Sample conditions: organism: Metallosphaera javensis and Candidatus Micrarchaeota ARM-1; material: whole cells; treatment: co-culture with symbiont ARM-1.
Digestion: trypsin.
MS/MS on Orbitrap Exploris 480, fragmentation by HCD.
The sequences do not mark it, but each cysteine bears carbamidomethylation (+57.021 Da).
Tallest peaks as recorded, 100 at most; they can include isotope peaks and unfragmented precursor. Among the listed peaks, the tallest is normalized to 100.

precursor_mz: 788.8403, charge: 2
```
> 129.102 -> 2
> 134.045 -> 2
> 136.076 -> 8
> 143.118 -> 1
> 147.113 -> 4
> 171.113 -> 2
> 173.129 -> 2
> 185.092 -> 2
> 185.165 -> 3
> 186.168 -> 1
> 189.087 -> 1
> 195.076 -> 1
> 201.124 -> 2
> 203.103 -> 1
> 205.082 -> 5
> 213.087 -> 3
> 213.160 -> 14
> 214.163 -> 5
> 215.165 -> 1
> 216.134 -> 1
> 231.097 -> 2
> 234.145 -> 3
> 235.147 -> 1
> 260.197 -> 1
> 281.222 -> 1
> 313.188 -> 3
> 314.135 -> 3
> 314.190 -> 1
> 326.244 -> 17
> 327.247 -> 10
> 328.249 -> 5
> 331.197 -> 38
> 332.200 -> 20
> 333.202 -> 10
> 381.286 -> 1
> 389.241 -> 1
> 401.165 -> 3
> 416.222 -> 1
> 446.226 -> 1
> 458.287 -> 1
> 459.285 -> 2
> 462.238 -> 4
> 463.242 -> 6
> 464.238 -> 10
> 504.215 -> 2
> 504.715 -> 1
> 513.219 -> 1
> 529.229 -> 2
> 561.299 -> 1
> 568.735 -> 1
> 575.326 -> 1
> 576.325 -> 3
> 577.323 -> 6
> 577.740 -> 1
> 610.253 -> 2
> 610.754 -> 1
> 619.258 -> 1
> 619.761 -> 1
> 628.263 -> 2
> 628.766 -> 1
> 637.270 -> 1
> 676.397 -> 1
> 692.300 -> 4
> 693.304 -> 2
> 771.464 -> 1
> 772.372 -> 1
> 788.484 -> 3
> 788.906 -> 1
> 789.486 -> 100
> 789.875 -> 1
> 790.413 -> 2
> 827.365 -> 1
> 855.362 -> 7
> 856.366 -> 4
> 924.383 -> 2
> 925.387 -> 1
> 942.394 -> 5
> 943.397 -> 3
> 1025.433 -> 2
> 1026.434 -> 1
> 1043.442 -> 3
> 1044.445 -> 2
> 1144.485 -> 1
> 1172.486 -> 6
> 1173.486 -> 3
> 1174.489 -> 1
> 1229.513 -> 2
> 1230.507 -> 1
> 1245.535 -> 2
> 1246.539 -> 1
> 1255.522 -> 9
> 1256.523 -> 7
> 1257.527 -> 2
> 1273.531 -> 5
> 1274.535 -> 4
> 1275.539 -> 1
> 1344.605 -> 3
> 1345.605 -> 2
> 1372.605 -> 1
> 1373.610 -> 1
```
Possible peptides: {"ERNEYYSTETVAD": "99%"}
Elemental formula: C66H97N17O28
Precursor error: -1.8 ppm
Cleavages seen: 8 of 12
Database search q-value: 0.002
Interpreted peaks: [(134.045, "y1"), (136.076, "Y immonium"), (205.082, "y2"), (513.219, "b8-18^2"), (577.740, "b9-18^2"), (628.263, "b10-18^2"), (628.766, "b10-18^2 isotope"), (637.270, "b10^2"), (692.300, "b5"), (693.304, "b5 isotope"), (827.365, "a6"), (855.362, "b6"), (856.366, "b6 isotope"), (924.383, "b7-18"), (925.387, "b7-18 isotope"), (942.394, "b7"), (943.397, "b7 isotope"), (1025.433, "b8-18"), (1026.434, "b8-18 isotope"), (1043.442, "b8"), (1044.445, "b8 isotope"), (1144.485, "a9"), (1172.486, "b9"), (1173.486, "b9 isotope"), (1174.489, "b9 2nd isotope"), (1245.535, "a10"), (1246.539, "a10 isotope"), (1255.522, "b10-18"), (1256.523, "b10-18 isotope"), (1257.527, "b10-18 2nd isotope"), (1273.531, "b10"), (1274.535, "b10 isotope"), (1275.539, "b10 2nd isotope"), (1344.605, "a11"), (1345.605, "a11 isotope"), (1372.605, "b11"), (1373.610, "b11 isotope")]